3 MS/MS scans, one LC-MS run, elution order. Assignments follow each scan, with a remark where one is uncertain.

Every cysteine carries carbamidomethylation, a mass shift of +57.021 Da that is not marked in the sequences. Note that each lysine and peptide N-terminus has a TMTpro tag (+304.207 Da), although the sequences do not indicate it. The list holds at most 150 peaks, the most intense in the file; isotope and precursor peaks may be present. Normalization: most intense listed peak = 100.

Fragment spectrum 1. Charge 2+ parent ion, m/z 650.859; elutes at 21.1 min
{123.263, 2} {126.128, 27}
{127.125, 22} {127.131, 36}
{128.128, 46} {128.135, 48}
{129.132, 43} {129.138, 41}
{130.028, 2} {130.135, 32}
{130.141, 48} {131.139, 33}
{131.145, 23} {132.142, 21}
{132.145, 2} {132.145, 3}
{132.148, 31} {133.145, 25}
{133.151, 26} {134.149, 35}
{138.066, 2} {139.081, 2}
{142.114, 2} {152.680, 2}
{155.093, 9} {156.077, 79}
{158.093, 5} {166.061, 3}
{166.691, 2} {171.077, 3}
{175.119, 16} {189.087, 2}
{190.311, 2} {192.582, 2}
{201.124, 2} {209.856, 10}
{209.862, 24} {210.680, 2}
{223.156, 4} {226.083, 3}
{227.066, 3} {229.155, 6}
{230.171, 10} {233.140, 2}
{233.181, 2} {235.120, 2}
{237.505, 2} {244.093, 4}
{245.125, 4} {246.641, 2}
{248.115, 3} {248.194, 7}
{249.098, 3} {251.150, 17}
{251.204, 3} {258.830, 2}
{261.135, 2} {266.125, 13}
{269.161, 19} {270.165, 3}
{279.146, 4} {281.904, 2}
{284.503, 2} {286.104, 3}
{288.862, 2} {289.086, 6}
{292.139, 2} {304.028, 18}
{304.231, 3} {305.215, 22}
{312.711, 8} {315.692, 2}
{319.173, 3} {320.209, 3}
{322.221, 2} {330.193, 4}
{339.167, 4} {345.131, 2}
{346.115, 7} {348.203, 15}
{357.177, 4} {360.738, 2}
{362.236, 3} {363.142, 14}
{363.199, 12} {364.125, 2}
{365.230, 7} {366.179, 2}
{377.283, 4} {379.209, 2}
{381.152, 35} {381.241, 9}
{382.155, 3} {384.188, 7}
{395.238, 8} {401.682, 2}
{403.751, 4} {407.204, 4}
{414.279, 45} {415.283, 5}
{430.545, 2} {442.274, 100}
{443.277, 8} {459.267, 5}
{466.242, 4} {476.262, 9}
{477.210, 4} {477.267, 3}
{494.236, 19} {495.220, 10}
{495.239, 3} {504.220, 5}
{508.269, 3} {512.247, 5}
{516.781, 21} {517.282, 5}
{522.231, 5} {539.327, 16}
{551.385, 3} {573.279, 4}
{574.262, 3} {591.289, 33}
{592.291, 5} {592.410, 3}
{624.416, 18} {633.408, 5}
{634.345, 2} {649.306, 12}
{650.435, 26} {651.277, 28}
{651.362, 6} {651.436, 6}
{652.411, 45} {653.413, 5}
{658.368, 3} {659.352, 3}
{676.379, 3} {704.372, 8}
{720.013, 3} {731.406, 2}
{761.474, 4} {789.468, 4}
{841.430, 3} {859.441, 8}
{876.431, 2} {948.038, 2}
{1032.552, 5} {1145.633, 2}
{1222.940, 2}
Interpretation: HPLHQDLH
ID confidence: 98%
Next best: n/a
Chemical formula: C52[13C]7H90N16[15N]2O15
Calculated mass: 1299.7009 Da
Matched intensity: 70%
Protein match: Phytanoyl-CoA dioxygenase, peroxisomal (Phyh, P57093)
Peaks accounted for:
m/z 156.08: y1
m/z 269.16: y2
m/z 384.19: y3
m/z 512.25: y4
m/z 859.44: y7
m/z 442.27: b1
m/z 539.33: b2
m/z 789.47: b4
m/z 395.24: b4++
m/z 459.27: b5++
m/z 1032.55: b6
m/z 516.78: b6++
m/z 1145.63: b7
m/z 138.07: y1-H2O
m/z 251.15: y2-H2O
m/z 366.18: y3-H2O
m/z 494.24: y4-H2O
m/z 495.22: y4-NH3
m/z 248.12: y4-NH3++
m/z 841.43: y7-H2O
m/z 508.27: b6-NH3++
m/z 414.28: a1
m/z 624.42: a3
m/z 761.47: a4
m/z 244.09: int QD
m/z 266.13: int HQ
m/z 348.20: int PLH
m/z 357.18: int QDL
m/z 379.21: int LHQ
m/z 381.15: int HQD
m/z 476.26: int PLHQ
m/z 591.29: int PLHQD
m/z 704.37: int PLHQDL
m/z 305.22: tag ion
m/z 126.13: reporter
m/z 127.13: reporter
m/z 127.13: reporter
m/z 128.13: reporter
m/z 128.14: reporter
m/z 129.13: reporter
m/z 129.14: reporter
m/z 130.14: reporter
m/z 130.14: reporter
m/z 131.14: reporter
m/z 131.15: reporter
m/z 132.14: reporter
m/z 132.15: reporter
m/z 132.15: reporter
m/z 132.15: reporter
m/z 133.15: reporter
m/z 133.15: reporter
m/z 134.15: reporter
m/z 270.17: y2 M+1
m/z 382.16: int HQD M+1
m/z 415.28: a1 M+1
m/z 443.28: b1 M+1
m/z 477.27: int PLHQ M+1
m/z 495.24: y4-H2O M+1
m/z 517.28: b6++ M+1
m/z 592.29: int PLHQD M+1

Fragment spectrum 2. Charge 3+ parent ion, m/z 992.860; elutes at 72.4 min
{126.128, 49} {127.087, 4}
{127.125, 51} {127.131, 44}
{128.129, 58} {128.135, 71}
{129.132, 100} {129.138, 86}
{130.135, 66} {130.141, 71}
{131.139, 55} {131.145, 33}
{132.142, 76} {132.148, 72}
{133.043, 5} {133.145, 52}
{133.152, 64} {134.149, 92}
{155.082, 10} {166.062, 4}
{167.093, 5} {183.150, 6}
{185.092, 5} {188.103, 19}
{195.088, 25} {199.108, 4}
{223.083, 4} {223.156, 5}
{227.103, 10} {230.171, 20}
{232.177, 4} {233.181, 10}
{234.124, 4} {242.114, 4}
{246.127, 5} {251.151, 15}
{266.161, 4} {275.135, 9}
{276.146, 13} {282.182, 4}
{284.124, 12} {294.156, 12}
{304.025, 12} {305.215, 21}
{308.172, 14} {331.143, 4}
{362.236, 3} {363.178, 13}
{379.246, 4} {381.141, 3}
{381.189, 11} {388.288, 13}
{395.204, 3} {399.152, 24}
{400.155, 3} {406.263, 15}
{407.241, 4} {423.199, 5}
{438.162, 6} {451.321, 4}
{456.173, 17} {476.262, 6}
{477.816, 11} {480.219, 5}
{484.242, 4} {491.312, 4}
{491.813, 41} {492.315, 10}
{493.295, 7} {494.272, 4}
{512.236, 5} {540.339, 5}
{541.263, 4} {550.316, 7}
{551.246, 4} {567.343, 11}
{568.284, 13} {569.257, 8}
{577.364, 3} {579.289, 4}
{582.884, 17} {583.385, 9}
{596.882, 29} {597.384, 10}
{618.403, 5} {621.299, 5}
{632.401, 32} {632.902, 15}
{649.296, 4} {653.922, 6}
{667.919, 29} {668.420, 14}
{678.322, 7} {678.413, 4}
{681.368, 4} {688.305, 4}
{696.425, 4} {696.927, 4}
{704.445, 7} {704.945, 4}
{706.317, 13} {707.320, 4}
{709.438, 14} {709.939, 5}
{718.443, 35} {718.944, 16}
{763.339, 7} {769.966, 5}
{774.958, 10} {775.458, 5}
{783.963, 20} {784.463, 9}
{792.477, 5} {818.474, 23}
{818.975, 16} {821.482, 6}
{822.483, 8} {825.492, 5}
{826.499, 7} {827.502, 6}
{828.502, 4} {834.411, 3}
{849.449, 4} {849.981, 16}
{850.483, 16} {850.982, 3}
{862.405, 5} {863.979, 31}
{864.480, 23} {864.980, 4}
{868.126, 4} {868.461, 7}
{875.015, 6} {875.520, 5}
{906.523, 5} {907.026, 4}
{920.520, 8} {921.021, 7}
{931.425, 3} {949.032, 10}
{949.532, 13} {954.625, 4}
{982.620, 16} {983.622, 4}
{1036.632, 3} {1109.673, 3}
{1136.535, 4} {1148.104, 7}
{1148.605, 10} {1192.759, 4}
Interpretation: TSGKPIAATMCIGPEGDLH[Oxidation]GVSPG
ID confidence: 45%
Next best: TSGKPIAATMCIGPEGDLHGVSP[Oxidation]G (5%); something unlisted (50%)
Peaks accounted for (top candidate):
m/z 569.26: y12++
m/z 406.26: b1
m/z 493.30: b2
m/z 550.32: b3
m/z 982.62: b4
m/z 491.81: b4++
m/z 540.34: b5++
m/z 1192.76: b6
m/z 596.88: b6++
m/z 632.40: b7++
m/z 667.92: b8++
m/z 718.44: b9++
m/z 783.96: b10++
m/z 863.98: b11++
m/z 920.52: b12++
m/z 949.03: b13++
m/z 1148.10: b17++
m/z 155.08: y2-H2O
m/z 242.11: y3-H2O
m/z 709.44: b9-H2O++
m/z 774.96: b10-H2O++
m/z 954.63: a4
m/z 282.18: int PIA
m/z 284.12: int GPE
m/z 331.14: int CIG
m/z 399.15: int PEGD
m/z 512.24: int PEGDL
m/z 577.36: int SGK
m/z 133.04: imm C(cam)
m/z 305.22: tag ion
m/z 126.13: reporter
m/z 127.13: reporter
m/z 127.13: reporter
m/z 128.13: reporter
m/z 128.14: reporter
m/z 129.13: reporter
m/z 129.14: reporter
m/z 130.14: reporter
m/z 130.14: reporter
m/z 131.14: reporter
m/z 131.15: reporter
m/z 132.14: reporter
m/z 132.15: reporter
m/z 133.15: reporter
m/z 133.15: reporter
m/z 134.15: reporter
m/z 400.16: int PEGD M+1
m/z 492.32: b4++ M+1
m/z 597.38: b6++ M+1
m/z 632.90: b7++ M+1
m/z 668.42: b8++ M+1
m/z 709.94: b9-H2O++ M+1
m/z 718.94: b9++ M+1
m/z 775.46: b10-H2O++ M+1
m/z 784.46: b10++ M+1
m/z 864.48: b11++ M+1
m/z 864.98: b11++ M+2
m/z 921.02: b12++ M+1
m/z 949.53: b13++ M+1
m/z 983.62: b4 M+1
m/z 1148.61: b17++ M+1

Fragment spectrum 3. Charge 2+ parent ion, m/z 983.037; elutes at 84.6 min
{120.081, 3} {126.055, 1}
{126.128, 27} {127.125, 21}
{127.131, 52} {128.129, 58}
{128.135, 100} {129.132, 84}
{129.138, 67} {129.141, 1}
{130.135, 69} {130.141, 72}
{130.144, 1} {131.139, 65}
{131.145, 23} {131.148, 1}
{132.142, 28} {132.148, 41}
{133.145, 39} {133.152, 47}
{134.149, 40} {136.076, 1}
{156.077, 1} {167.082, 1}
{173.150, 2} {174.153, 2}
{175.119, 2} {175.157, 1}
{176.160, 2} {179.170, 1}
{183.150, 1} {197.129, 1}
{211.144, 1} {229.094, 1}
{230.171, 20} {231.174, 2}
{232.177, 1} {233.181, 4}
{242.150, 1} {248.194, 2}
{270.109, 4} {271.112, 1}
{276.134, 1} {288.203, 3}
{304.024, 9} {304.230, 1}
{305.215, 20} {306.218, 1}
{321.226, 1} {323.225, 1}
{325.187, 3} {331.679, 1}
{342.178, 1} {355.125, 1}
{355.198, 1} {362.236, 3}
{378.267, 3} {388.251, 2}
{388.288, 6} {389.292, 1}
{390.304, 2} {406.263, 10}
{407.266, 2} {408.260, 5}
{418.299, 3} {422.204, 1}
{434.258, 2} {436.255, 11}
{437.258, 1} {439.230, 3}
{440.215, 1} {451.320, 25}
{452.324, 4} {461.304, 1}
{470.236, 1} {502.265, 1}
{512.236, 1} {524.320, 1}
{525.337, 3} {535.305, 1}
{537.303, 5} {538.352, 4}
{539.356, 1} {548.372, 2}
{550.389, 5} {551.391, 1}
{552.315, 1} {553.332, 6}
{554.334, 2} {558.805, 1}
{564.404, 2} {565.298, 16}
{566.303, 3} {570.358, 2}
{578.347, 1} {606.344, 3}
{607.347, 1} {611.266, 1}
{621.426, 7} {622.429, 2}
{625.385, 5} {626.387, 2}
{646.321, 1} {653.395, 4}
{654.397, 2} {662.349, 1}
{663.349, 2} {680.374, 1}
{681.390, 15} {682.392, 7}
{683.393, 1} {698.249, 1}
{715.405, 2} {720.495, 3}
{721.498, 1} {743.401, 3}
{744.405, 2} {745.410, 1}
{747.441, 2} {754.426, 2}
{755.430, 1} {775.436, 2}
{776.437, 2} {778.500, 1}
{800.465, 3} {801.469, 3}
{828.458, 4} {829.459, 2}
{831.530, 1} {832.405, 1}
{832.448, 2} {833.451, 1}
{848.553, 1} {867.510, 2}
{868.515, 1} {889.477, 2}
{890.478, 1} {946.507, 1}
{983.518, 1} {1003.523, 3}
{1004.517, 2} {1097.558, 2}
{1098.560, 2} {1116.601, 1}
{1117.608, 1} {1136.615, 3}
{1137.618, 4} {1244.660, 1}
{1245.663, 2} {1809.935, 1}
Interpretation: TFQFPGDIESSK isolated at M+1
ID confidence: 99%
Next best: n/a
Chemical formula: C77[13C]14H140N16[15N]4O27
Calculated mass: 1963.0548 Da
Matched intensity: 82%
Protein match: Solute carrier organic anion transporter family member 1A4 (Slco1a4, O35913)
Peaks accounted for:
m/z 451.32: y1
m/z 538.35: y2
m/z 625.39: y3
m/z 754.43: y4
m/z 867.51: y5
m/z 1136.62: y8
m/z 406.26: b1
m/z 553.33: b2
m/z 681.39: b3
m/z 828.46: b4
m/z 1097.56: b7
m/z 378.27: a1
m/z 525.34: a2
m/z 653.40: a3
m/z 800.47: a4
m/z 270.11: int PGD
m/z 512.24: int PGDIE
m/z 120.08: imm F
m/z 305.22: tag ion
m/z 126.13: reporter
m/z 127.13: reporter
m/z 127.13: reporter
m/z 128.13: reporter
m/z 128.14: reporter
m/z 129.13: reporter
m/z 129.14: reporter
m/z 129.14: reporter
m/z 130.14: reporter
m/z 130.14: reporter
m/z 130.14: reporter
m/z 131.14: reporter
m/z 131.15: reporter
m/z 131.15: reporter
m/z 132.14: reporter
m/z 132.15: reporter
m/z 133.15: reporter
m/z 133.15: reporter
m/z 134.15: reporter
m/z 271.11: int PGD M+1
m/z 306.22: tag ion M+1
m/z 407.27: b1 M+1
m/z 452.32: y1 M+1
m/z 539.36: y2 M+1
m/z 554.33: b2 M+1
m/z 626.39: y3 M+1
m/z 654.40: a3 M+1
m/z 682.39: b3 M+1
m/z 683.39: b3 M+2
m/z 755.43: y4 M+1
m/z 801.47: a4 M+1
m/z 829.46: b4 M+1
m/z 868.52: y5 M+1
m/z 1098.56: b7 M+1
m/z 1137.62: y8 M+1

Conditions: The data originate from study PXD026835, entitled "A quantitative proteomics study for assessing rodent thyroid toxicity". The sample analysed here came from Rattus norvegicus. Tissue lysed in RIPA buffer with inhibitors; SP3 digestion with trypsin; TMTpro 16-plex labelling; two fractions; nano-LC (UltiMate 3000, NanoMate ESI) on Q Exactive HF, top-15 data-dependent acquisition. Recorded for this sample: strain: Wistar (RjHan:WI), male; material: liver; fraction: 1. The proteins underwent trypsin digestion. Acquisition: HCD on Q Exactive HF.